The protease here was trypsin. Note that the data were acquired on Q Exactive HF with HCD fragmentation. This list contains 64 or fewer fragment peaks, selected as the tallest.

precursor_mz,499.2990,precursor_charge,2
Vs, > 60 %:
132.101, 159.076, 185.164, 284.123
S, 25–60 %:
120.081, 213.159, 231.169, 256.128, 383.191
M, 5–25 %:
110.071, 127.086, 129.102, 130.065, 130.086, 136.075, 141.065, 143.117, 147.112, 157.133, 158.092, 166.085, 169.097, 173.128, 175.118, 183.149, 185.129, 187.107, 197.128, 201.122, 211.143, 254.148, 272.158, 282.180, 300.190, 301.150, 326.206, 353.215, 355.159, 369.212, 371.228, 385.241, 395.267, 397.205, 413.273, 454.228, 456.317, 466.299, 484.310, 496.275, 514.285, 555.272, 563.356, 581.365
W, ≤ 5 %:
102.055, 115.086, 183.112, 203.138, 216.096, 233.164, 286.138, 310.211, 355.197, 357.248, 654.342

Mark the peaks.
132.10 y1, 185.16 a2, 213.16 b2, 231.17 y2, 254.15 int. SLA-H2O, 272.16 int. SLA, 282.18 b3-H2O, 300.19 b3, 355.16 int. APE[+57.0215], 369.21 int. SLAP, 371.23 int. VSLA, 383.19 int. PE[+57.0215]V, 395.27 b4-H2O, 413.27 b4, 454.23 int. APE[+57.0215]V, 456.32 a5, 466.30 b5-H2O, 484.31 b5, 496.28 y4-H2O, 514.29 y4, 563.36 b6-H2O, 581.37 b6

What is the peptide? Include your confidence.
IVSLAPE[+57.0215]VL - 0.90

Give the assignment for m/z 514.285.
The signal at m/z 514.285 is annotated y4: the last 4 residues (PEVL), charge 1+.